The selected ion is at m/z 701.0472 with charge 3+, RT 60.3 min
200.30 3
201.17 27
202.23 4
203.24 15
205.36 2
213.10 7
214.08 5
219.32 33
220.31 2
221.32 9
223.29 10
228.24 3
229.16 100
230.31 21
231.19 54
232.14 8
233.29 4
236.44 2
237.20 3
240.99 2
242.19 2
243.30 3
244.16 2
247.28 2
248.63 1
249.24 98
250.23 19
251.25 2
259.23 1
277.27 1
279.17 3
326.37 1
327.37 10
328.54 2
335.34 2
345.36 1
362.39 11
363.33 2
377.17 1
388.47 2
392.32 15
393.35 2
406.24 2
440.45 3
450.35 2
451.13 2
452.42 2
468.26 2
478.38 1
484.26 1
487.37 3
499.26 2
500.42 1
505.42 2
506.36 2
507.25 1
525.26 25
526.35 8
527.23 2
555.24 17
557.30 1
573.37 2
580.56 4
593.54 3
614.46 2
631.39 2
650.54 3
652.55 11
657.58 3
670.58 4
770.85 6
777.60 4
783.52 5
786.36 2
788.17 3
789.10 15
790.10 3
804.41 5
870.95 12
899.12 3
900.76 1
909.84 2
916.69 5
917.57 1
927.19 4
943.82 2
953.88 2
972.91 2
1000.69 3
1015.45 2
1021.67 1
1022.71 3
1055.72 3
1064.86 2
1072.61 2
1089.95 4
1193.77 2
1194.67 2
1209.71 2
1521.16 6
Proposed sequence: (itraq8)-TVFTK(itraq8)LDYYLDD
Confidence: high
PTMs: an iTRAQ 8-plex tag on the N-terminus and an iTRAQ 8-plex tag on K5
Monoisotopic mass: 2100.1240 Da
Precursor error: -2.0 ppm
Intensity explained: 35%
Cleavages seen: 6 of 11
Protein match: Torsin-1A (Tor1a, Q68G38)
Residues: 322-333
Order taken from the database: T1-V2, T4-K5, L6-Y8
Fragment matches:
231.19 y2-H2O
249.24 y2
362.39 y3
363.33 y3 isotope
487.37 b2-H2O
505.42 b2
525.26 y4
526.35 y4 isotope
593.54 b5^2
652.55 b3
789.10 b8^2
870.95 b9^2
916.69 y7
917.57 y7 isotope
927.19 b10^2

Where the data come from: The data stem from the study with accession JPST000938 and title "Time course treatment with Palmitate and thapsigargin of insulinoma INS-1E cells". This sample is of Rattus rattus origin. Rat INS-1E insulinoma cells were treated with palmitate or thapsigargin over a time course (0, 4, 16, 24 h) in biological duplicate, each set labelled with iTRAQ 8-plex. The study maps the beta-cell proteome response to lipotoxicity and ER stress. The sample: material: INS-1E insulinoma cells; strain: INS-1E. The digestion used trypsin. The measurements used LTQ Orbitrap Velos as the mass spectrometer and CID for fragmentation. The fragment scans are low resolution (about ±0.5 m/z).